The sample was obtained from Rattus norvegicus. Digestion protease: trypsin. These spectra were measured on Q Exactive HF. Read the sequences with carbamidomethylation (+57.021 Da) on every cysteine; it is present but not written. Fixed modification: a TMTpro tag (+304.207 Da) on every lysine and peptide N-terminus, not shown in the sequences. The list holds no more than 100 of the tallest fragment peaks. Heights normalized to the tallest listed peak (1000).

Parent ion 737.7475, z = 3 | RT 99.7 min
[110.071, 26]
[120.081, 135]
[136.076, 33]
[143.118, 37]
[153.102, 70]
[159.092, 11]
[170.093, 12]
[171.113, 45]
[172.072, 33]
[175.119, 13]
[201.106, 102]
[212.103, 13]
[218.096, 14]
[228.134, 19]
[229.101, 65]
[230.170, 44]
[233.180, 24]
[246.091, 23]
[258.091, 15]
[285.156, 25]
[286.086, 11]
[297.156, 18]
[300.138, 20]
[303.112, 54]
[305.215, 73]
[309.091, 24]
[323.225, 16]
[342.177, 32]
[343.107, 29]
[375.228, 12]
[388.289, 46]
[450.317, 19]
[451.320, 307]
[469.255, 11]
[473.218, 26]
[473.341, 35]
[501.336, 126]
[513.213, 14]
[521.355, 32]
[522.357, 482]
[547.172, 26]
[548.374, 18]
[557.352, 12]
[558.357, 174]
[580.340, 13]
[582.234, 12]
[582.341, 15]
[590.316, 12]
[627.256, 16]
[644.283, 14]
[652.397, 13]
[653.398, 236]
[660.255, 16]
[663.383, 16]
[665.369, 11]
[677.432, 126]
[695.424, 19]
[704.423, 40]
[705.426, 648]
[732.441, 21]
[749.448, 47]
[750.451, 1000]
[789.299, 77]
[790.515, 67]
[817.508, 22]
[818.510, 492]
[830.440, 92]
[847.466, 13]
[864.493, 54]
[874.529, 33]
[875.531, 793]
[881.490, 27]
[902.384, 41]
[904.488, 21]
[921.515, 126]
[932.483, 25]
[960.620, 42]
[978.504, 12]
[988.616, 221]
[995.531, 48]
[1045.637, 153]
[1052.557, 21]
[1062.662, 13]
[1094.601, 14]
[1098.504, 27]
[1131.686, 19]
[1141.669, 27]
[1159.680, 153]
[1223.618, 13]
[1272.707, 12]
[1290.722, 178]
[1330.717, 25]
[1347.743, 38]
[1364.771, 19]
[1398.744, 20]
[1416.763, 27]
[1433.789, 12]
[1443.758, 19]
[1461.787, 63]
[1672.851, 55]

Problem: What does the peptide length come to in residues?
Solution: A total of 16 residues.

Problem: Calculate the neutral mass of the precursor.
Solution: Applying (m/z − 1.00728) × 3 yields 2210.221 Da.

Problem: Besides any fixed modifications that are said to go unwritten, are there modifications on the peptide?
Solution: Negative.

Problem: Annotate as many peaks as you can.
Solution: 120.081 is F immonium; 143.118 is internal IG-CO; 171.113 is internal IG; 172.072 is internal GN; 201.106 is internal PM-CO; 212.103 is internal NP; 218.096 is internal NM-CO; 228.134 is internal GLG; 229.101 is internal PM; 246.091 is internal NM; 285.156 is internal LGN; 300.138 is internal PMA; 303.112 is internal GNM; 305.215 is whole tag; 342.177 is internal GLGN; 451.320 is y1; 473.341 is a2; 501.336 is b2; 522.357 is y2; 558.357 is b3; 653.398 is y3; 677.432 is a4; 705.426 is b4; 732.441 is y4-H2O; 750.451 is y4; 790.515 is a5; 818.510 is b5; 847.466 is y5-NH3; 864.493 is y5; 875.531 is b6; 904.488 is y6-NH3; 921.515 is y6; 960.620 is a7; 988.616 is b7; 1045.637 is b8; 1052.557 is y7; 1131.686 is a9; 1141.669 is b9-H2O; 1159.680 is b9; 1223.618 is y9; 1272.707 is b10-H2O; 1290.722 is b10; 1330.717 is b11-NH3; 1347.743 is b11; 1433.789 is a12; 1461.787 is b12; 1672.851 is b14-NH3

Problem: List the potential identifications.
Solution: PVGFIGLGNMGNPMAK
Conf.: 0.99

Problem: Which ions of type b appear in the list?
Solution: b2, b3, b4, b5, b6, b7, b8, b9, b10, b11 and b12.

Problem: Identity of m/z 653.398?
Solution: Peak m/z 653.398 -> y3: the last 3 residues (MAK), charge 1+.

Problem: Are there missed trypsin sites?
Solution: None were missed.